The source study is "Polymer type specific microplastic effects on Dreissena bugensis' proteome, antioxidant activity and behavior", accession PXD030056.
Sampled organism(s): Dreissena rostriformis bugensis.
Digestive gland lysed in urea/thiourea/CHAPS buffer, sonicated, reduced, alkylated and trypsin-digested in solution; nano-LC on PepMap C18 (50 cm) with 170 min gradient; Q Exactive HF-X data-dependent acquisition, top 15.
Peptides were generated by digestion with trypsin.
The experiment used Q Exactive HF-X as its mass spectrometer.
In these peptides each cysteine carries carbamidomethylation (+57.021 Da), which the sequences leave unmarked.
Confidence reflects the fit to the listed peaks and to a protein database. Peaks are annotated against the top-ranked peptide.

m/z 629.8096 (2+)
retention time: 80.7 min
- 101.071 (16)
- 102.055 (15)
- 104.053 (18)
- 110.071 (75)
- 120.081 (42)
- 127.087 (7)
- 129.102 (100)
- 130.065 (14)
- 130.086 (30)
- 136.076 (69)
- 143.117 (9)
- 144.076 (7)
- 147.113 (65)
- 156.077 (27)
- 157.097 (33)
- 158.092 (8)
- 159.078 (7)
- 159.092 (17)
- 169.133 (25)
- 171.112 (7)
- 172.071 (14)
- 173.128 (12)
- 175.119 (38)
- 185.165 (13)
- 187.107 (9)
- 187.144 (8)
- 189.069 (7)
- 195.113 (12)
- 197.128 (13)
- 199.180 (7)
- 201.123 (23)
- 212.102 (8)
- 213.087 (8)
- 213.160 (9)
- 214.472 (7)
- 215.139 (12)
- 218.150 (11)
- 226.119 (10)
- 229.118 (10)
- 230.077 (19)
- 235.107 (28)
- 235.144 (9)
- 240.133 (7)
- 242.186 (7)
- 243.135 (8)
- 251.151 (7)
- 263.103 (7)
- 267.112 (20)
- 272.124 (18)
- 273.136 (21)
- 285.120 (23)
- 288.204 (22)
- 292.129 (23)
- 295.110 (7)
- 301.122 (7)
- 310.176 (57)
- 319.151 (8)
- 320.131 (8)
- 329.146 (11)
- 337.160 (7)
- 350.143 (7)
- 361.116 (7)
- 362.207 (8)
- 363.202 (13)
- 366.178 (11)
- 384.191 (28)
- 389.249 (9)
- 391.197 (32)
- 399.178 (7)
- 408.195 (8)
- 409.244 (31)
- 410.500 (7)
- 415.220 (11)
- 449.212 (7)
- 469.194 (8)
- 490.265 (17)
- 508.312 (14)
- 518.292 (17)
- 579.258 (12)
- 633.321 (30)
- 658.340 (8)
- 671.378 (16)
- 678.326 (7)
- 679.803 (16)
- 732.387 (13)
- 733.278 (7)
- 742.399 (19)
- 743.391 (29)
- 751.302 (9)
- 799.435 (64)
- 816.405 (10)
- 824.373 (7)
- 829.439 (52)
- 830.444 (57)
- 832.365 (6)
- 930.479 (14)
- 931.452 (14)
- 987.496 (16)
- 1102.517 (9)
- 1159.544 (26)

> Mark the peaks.
104.053: immonium M
129.102: a2
130.086: y1-NH3
136.076: immonium Y
147.113: y1
157.097: b2
230.077: int. GDG
272.124: b3
292.129: int. GAY
310.176: y2
329.146: b4
361.116: int. GDGM
362.207: int. YVV
391.197: int. GAYV
409.244: y3
508.312: y4
671.378: y5
751.302: b8
799.435: y7
832.365: b9-H2O
930.479: y8
987.496: y9
1102.517: y10
1159.544: y11

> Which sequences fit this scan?
VGDGMGAYVVYK - almost certain, 99%

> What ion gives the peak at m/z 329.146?
Ion b4 is the peak at m/z 329.146: the first 4 residues (VGDG), charge 1+.

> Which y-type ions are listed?
y1, y2, y3, y4, y5, y7, y8, y9, y10 and y11.